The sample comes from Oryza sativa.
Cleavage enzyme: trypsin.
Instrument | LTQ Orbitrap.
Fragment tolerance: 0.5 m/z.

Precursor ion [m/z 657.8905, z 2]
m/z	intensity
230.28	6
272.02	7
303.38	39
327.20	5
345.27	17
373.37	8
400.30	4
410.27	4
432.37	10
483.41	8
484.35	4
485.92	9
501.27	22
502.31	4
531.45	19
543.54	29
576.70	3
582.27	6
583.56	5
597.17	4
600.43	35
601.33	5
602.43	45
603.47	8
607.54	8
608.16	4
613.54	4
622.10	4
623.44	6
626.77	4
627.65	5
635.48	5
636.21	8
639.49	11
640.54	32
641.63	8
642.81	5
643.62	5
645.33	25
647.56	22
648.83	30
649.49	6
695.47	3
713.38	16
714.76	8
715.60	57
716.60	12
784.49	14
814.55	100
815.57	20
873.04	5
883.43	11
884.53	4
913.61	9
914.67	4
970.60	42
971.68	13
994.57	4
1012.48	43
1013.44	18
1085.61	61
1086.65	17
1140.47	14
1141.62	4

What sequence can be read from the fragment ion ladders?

Given a precursor m/z of 657.8905 and a charge of 2+, the neutral mass equals 1313.766 Da.

y ladder from the C-terminus, baseline water + proton = 19.018:
y2 303.38: +284.36 = a mass that would fit F + H, or H + M(+15.99), or K/Q + R
y3 432.37: +128.99 = E
y4 531.45: +99.08 = V
y5 602.43: +70.98 = A
y6 715.60: +113.17 = L/I
y7 814.55: +98.95 = V
y8 913.61: +99.06 = V
y9 970.60: +56.99 = G
y10 1085.61: +115.01 = D
From the final y ion to the whole peptide (MH+): 229.16 = a mass that would fit D + N, or K/Q + T

b series (read from the N-terminus; start 1.007, a proton):
b2 230.28: +229.27 = a mass that would fit D + N, or K/Q + T
b3 345.27: +114.99 = D
b? 501.27: +156.00 = a mass that would fit R, or G + V
b? 600.43: +99.16 = V
b? 713.38: +112.95 = L/I
b? 784.49: +71.11 = A
b? 883.43: +98.94 = V
b? 1012.48: +129.05 = E
b? 1140.47: +127.99 = K/Q
MH+ - H2O - last b ion: 156.29 = R

So far the sequence reads [229.27 Da]DGVVLAVE(K/Q)R, with masses in place of the unread parts. Read L as L or I.

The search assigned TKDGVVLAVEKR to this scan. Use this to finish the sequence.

- TK: calculated 229.143, observed 229.27
Total: 1313.767 Da calculated, 1313.766 Da from the precursor.

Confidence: high
Explained peaks: y2 (303.38) | y3 (432.37) | y4 (531.45) | y5 (602.43) | y6 (715.60) | y7 (814.55) | y8 (913.61) | y9 (970.60) | y9++ (485.92) | y10 (1085.61) | y10++ (543.54) | y11++ (607.54) | b2 (230.28) | b3 (345.27) | b5 (501.27) | b6 (600.43) | b7 (713.38) | b8 (784.49) | b9 (883.43) | b10 (1012.48) | b11 (1140.47) | b3-H2O (327.20) | b5-H2O (483.41) | b6-H2O (582.27) | b7-H2O (695.47) | b10-H2O (994.57) | precursor-H2O++ (648.83) | b5 isotope (502.31) | b6 isotope (601.33) | y5 isotope (603.47) | y6 isotope (716.60) | y7 isotope (815.57) | b9 isotope (884.53) | y8 isotope (914.67) | y9 isotope (971.68) | b10 isotope (1013.44) | y10 isotope (1086.65) | b11 isotope (1141.62)